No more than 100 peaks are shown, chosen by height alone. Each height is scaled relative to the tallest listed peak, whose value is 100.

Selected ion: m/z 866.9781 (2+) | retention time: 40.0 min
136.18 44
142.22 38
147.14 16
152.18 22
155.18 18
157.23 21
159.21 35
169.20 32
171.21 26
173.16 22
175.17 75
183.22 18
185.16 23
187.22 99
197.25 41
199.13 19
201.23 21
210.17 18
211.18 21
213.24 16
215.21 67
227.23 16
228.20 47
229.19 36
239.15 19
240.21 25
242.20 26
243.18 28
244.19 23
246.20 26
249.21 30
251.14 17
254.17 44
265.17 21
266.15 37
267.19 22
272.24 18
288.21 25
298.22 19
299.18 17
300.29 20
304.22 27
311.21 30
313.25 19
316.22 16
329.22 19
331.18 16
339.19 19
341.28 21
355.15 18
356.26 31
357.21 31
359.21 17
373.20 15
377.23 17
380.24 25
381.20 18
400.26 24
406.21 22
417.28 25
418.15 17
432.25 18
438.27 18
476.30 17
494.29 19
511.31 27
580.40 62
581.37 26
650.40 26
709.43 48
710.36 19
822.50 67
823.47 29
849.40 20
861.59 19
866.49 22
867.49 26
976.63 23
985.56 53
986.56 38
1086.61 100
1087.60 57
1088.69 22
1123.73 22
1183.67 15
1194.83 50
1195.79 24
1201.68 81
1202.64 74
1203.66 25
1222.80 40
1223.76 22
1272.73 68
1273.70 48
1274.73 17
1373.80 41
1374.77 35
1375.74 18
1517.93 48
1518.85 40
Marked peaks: [(246.20, "y2"), (511.31, "y4"), (169.20, "b2"), (438.27, "b4"), (650.40, "b6"), (976.63, "b9"), (1123.73, "b10"), (1222.80, "b11"), (228.20, "y2-H2O"), (356.26, "y3-H2O"), (494.29, "y4-NH3"), (254.17, "a3"), (1223.76, "b11 iso1")]
Candidate: APIRPDIVNFVHQQV
Assignment confidence: 75%
Alternative assignments: anything else 25%
Neutral mass: 1731.942 Da

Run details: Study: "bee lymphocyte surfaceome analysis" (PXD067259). Sample source (organism): Apis mellifera. Sample conditions: material: hemocytes; extract: cell-surface tryptic shaving peptides. Protein digestion was performed with trypsin. MS2 spectra: HCD, acquired on Orbitrap Exploris 240. MS2 resolution: low (0.5 m/z tolerance).